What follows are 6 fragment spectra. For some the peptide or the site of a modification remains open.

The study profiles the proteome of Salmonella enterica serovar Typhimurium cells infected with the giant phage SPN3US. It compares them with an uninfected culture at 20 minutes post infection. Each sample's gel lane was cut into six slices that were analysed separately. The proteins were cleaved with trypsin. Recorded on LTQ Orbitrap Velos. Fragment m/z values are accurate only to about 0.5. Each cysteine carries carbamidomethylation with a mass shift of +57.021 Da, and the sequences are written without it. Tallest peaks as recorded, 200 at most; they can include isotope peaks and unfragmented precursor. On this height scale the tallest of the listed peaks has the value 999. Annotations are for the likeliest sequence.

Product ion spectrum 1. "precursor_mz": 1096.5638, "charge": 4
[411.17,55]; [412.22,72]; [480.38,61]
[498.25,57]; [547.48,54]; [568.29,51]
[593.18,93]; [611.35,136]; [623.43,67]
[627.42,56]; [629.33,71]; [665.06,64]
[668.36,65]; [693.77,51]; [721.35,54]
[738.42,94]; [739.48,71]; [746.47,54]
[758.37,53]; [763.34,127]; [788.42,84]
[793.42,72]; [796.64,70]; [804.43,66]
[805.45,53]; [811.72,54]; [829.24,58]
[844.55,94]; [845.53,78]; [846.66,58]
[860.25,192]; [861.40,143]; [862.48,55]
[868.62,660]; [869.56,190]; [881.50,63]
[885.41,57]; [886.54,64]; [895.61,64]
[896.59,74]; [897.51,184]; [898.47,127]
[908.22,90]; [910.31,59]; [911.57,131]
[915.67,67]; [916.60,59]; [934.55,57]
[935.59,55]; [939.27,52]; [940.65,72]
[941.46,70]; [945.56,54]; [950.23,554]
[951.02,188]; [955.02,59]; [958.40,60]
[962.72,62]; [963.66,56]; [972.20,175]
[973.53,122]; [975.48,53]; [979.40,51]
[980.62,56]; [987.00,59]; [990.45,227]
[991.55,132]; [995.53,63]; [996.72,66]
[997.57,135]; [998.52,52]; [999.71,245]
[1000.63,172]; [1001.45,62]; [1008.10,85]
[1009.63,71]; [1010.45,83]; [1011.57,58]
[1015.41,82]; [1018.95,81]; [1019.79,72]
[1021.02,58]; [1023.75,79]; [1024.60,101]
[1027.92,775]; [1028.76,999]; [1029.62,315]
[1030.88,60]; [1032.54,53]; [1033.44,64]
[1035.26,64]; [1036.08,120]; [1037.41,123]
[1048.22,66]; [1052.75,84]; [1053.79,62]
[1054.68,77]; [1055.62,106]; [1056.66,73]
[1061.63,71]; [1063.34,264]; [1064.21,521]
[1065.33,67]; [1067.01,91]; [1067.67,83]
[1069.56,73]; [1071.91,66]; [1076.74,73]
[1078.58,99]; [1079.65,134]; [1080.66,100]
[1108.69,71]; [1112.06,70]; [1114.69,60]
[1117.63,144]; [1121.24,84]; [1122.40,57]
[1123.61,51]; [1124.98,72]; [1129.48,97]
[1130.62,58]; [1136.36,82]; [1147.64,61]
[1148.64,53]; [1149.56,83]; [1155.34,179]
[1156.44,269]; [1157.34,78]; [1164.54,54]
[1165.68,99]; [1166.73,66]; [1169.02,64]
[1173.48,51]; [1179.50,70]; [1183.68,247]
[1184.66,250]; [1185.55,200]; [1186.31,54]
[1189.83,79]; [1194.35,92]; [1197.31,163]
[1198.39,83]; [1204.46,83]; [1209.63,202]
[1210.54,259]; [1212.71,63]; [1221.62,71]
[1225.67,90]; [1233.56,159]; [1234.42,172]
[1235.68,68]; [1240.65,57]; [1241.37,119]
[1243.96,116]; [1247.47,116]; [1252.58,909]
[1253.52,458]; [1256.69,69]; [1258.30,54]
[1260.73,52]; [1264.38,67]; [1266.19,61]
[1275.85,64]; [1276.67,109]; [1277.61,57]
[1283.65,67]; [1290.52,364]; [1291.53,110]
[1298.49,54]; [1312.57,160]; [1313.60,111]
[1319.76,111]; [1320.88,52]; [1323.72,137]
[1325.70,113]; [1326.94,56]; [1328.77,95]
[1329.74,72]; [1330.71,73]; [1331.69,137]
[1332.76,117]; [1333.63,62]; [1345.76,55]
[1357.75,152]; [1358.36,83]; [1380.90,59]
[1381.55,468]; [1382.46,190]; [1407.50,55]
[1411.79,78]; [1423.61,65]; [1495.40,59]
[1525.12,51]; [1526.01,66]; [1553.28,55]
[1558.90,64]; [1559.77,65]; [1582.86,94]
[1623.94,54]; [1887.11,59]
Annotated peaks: nothing assigned
Shortlist: no peptide assigned
Precursor neutral mass: 4382.226 Da

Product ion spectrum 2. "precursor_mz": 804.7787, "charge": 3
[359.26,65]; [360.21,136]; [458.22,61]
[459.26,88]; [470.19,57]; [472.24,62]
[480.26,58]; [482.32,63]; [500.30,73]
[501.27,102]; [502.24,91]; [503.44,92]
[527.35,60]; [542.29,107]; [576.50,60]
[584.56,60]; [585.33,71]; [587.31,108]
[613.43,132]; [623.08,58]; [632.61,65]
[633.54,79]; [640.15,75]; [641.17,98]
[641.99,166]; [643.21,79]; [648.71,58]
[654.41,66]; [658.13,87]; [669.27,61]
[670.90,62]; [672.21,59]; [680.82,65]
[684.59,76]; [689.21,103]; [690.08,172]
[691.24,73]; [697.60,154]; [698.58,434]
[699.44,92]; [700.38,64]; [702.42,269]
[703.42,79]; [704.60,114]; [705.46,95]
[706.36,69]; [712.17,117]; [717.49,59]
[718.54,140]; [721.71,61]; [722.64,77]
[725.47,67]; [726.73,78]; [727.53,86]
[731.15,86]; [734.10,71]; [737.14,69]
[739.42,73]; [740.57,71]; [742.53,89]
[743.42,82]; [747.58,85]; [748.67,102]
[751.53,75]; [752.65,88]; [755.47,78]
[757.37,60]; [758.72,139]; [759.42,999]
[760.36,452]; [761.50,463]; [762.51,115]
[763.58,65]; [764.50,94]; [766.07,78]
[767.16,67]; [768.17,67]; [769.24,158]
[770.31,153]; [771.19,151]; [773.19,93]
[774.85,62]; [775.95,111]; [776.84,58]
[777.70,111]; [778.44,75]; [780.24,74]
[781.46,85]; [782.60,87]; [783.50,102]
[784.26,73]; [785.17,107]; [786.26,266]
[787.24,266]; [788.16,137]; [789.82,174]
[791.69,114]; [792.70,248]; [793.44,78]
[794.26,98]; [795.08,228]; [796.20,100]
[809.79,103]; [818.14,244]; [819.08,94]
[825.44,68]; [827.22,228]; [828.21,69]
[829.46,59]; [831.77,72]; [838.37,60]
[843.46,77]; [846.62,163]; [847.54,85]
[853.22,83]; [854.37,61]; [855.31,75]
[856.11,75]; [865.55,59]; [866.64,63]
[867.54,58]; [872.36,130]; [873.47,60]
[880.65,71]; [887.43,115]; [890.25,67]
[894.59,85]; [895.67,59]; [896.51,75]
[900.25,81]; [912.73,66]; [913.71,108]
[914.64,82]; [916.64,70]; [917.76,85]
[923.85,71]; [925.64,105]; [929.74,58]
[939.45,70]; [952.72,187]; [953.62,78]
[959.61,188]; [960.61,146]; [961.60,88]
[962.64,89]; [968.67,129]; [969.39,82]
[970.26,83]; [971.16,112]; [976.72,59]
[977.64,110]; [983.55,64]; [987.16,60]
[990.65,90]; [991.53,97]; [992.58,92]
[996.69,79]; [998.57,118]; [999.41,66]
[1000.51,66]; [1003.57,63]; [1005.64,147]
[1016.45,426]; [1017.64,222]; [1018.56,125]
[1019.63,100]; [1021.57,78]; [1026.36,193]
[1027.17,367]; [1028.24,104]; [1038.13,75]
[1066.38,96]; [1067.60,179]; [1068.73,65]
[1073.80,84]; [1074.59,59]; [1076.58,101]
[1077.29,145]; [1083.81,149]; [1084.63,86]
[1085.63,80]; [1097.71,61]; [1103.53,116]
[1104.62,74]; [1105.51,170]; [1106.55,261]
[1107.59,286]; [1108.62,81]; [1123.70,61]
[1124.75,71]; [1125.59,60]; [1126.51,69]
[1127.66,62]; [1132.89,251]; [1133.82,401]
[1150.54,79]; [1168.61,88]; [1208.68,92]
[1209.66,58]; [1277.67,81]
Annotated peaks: y(3) +NVK (360.21) | y(4) +V (459.26) | y(5) +Q (587.31) | y(6) +D (702.42) | y(7) +G (759.42) | y(8) +L (872.36) | y(9) +S (959.61) | y(10) +G (1016.45) | y(13)(2+) +ANL (658.13) | b(13)(2+) (727.53) | b(17)(2+) (913.71) | b(18)(2+) +Q (977.64) | b(19)(2+) +V (1027.17) | b(21)(2+) +NV (1133.82) | y(14)-H2O(2+) or b(12)(2+) (698.58) | y(19)(2+) or y(10)-H2O (998.57) | y(6)+i (703.42) | y(7)+i (760.36) | y(8)+i (873.47) | y(9)+i (960.61) | y(10)+i (1017.64)
Shortlist:
1. [Acetyl]-M[Oxidation]QVILLDKVANLGSLGDQVNVK | 50%
2. M[Oxidation]QVILLDK[Acetyl]VANLGSLGDQVNVK | 35%
Precursor neutral mass: 2411.314 Da

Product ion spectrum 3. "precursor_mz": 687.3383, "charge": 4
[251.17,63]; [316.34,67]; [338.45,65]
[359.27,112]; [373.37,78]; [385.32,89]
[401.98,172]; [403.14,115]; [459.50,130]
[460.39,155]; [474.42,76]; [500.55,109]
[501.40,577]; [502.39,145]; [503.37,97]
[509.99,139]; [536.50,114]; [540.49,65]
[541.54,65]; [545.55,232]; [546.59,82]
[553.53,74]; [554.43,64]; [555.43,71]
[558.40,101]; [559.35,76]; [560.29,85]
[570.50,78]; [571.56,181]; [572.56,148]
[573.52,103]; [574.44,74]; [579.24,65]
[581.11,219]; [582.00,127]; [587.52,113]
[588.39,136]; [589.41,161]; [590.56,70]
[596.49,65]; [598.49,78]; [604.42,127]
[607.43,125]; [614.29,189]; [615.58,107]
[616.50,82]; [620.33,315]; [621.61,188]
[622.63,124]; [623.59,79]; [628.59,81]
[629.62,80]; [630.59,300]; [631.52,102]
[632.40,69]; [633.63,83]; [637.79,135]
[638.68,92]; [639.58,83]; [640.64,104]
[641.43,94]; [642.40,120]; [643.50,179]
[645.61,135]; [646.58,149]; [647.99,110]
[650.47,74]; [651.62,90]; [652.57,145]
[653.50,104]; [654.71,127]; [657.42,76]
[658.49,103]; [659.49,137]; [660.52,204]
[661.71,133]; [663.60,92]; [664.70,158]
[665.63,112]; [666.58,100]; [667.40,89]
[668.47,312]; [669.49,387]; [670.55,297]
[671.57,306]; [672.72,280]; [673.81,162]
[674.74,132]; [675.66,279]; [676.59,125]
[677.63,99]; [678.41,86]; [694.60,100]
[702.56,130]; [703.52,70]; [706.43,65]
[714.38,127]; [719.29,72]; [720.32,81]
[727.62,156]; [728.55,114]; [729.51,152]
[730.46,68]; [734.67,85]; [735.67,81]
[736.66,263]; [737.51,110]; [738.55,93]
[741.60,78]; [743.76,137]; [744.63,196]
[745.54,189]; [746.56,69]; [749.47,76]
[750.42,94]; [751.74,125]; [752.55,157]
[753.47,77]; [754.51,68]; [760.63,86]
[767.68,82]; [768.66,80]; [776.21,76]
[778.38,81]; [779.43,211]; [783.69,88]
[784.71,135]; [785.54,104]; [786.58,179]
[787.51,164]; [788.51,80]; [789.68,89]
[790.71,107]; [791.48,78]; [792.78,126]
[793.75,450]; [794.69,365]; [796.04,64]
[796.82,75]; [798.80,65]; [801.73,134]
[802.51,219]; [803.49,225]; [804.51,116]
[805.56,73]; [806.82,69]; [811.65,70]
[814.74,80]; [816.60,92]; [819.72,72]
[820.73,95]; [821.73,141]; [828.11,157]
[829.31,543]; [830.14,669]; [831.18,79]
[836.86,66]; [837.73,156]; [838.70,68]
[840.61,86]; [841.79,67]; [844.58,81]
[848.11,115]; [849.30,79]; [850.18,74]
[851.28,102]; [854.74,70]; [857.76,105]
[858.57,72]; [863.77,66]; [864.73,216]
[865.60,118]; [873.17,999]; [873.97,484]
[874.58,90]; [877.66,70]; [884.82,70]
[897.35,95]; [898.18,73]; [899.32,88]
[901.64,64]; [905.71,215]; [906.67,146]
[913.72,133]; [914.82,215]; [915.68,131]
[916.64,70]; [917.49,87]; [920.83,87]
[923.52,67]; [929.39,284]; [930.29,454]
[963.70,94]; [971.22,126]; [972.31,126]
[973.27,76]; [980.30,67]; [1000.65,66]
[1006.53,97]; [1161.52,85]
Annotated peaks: nothing assigned
Shortlist: no confident match
Precursor neutral mass: 2745.324 Da

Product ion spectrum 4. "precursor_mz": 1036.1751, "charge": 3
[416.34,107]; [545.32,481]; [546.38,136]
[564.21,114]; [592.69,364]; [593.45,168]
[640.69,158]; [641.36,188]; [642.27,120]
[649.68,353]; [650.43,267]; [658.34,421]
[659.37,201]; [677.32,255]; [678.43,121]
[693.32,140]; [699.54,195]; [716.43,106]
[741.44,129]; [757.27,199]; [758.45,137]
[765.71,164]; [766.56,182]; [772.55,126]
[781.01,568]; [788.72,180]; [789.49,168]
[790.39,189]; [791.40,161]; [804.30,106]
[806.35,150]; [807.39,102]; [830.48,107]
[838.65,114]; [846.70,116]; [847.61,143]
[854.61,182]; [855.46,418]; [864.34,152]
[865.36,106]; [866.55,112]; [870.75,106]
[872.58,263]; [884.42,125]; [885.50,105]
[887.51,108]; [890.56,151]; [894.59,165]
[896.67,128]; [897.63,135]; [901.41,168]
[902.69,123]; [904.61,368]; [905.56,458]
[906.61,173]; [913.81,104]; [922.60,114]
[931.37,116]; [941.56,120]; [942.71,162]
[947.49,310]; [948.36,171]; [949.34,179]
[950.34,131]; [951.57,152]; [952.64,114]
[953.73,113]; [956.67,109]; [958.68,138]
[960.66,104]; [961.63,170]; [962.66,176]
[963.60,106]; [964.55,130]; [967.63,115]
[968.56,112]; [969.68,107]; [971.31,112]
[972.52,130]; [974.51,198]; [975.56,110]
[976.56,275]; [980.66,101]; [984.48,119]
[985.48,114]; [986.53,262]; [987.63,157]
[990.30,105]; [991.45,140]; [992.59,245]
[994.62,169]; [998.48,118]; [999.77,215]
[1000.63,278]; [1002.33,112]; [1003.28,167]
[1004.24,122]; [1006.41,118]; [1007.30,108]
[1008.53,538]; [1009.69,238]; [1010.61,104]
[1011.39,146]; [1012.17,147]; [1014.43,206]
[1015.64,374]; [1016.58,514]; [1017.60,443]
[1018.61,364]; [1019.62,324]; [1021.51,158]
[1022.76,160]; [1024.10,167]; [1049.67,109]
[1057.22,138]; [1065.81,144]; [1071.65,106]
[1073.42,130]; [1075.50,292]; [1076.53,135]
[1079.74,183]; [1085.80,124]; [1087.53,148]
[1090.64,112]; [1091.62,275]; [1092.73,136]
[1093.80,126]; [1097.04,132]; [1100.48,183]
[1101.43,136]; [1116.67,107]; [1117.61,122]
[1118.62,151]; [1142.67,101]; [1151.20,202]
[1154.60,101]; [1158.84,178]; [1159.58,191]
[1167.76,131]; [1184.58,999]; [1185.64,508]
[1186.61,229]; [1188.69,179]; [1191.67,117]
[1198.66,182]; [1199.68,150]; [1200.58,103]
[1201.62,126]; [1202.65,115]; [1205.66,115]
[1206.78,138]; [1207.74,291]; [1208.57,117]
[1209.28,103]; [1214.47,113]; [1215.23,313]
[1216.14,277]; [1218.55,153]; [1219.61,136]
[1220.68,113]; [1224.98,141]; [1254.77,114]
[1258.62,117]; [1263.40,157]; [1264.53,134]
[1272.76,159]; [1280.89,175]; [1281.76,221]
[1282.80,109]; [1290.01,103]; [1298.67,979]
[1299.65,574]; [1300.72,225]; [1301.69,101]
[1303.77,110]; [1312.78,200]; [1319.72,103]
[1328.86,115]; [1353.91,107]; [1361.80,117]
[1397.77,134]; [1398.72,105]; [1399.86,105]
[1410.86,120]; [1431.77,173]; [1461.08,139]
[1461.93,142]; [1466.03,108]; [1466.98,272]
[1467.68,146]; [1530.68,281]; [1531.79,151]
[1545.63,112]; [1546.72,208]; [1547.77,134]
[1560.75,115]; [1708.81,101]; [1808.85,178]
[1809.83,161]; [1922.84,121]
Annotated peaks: nothing assigned
Shortlist: unknown
Precursor neutral mass: 3105.503 Da

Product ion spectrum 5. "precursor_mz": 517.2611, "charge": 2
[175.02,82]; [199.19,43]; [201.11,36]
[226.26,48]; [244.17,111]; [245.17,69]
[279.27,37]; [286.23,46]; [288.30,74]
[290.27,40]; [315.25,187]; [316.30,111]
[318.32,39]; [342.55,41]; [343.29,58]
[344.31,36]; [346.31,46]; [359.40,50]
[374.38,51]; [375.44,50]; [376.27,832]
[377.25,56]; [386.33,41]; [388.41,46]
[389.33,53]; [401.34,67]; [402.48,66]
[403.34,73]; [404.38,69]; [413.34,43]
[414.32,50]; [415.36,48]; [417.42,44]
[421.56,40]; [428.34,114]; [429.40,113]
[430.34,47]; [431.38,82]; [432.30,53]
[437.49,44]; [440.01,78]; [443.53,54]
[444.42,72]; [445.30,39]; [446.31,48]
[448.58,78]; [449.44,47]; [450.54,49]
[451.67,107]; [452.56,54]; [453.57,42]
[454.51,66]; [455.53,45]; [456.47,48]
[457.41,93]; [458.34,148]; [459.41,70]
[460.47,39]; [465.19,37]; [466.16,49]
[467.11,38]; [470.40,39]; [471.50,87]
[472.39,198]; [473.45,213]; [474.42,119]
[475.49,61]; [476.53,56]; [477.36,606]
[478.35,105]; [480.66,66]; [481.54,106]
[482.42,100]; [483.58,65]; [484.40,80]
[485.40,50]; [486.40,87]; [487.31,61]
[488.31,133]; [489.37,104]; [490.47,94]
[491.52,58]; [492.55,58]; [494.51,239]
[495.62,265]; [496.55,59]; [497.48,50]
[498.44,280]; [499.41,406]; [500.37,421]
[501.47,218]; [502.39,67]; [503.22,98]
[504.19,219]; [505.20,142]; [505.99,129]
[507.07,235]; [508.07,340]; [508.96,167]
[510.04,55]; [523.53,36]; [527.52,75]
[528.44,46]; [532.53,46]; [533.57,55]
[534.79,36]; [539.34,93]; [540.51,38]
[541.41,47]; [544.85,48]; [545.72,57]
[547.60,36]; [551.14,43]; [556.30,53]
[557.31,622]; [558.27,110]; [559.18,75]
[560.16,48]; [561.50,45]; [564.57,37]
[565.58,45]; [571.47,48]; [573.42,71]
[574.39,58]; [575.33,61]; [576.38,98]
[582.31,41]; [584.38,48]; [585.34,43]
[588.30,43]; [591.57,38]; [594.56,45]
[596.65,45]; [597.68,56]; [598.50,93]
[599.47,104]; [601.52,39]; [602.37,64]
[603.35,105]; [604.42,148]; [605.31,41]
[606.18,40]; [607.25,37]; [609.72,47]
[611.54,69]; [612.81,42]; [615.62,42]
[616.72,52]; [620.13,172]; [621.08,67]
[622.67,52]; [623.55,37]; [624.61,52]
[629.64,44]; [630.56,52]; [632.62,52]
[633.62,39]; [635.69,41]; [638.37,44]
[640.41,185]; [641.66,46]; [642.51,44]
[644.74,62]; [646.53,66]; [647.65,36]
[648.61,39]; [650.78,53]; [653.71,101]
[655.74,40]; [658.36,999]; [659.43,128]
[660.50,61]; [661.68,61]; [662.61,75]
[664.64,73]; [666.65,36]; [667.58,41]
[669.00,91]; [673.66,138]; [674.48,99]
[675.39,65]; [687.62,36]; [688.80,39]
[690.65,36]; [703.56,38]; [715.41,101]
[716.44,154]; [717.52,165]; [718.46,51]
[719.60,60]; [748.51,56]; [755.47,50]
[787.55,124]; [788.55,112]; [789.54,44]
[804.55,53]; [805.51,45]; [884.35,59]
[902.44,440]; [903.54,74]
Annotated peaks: y(2) +FL (279.27) | y(3) +P (376.27) | y(4) +T (477.36) | y(5) +V (576.38) | b(3) +EGV (286.23) | b(4) +G (343.29) | b(5) +D (458.34) | b(6) +V (557.31) | b(7) +T (658.36) | b(8) +P (755.47) | b(9) +F (902.44) | b(6)-H2O (539.34) | b(7)-H2O (640.41) | a(4) (315.25) | parent-H2O(2+) (508.07) | y(3)+i (377.25) | y(4)+i (478.35) | b(6)-H2O+i (540.51) | b(6)+i (558.27) | b(7)+i (659.43) | b(9)+i (903.54)
Shortlist:
1. EGVGDVTPFL | 85%
Backbone bonds with an ion: 7 of 9
Precursor neutral mass: 1032.508 Da

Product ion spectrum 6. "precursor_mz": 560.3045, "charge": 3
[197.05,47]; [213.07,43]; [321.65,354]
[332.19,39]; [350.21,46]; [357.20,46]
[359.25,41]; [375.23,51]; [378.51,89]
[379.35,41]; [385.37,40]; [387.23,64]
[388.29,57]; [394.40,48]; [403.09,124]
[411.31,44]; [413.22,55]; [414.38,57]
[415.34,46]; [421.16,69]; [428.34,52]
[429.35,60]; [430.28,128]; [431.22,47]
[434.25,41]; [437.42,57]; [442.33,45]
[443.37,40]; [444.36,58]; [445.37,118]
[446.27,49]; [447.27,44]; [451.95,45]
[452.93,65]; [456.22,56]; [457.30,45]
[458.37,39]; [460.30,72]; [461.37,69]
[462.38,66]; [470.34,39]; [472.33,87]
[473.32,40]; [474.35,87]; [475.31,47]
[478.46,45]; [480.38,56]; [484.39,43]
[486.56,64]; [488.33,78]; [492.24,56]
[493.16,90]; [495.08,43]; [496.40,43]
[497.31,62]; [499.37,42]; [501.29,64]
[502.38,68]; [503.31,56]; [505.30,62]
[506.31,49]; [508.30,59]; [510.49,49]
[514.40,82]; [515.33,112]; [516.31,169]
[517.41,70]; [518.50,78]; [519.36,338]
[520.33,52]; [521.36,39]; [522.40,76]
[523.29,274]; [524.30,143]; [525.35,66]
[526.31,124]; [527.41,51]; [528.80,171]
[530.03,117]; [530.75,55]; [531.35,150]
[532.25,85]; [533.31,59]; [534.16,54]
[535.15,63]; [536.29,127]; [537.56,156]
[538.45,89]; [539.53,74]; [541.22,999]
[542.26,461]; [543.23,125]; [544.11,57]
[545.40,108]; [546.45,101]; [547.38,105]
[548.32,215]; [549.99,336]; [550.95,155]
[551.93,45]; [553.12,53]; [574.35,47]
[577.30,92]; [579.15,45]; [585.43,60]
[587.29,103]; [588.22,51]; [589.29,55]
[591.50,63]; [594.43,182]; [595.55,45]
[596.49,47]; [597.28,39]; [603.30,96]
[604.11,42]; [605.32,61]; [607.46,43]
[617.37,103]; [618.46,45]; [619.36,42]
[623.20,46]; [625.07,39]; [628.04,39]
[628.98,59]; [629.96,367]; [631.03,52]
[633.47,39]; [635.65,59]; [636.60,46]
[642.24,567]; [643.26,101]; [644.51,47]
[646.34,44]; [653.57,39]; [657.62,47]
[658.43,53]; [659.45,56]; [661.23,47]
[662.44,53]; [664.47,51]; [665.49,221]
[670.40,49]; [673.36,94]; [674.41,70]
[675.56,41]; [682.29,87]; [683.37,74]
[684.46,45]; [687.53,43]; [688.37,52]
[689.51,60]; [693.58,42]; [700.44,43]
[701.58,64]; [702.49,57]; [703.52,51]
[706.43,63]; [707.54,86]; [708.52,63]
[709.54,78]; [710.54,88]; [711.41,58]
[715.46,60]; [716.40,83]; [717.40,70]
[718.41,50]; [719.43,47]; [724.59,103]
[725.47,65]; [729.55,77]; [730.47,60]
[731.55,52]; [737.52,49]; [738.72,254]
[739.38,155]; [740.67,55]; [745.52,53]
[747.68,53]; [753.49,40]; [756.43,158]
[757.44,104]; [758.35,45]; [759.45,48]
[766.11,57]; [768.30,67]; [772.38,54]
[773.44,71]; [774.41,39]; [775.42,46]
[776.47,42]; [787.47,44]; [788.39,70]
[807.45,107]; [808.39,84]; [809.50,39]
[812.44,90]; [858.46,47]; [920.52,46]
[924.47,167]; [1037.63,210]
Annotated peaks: nothing assigned
Shortlist: not identified
Precursor neutral mass: 1677.892 Da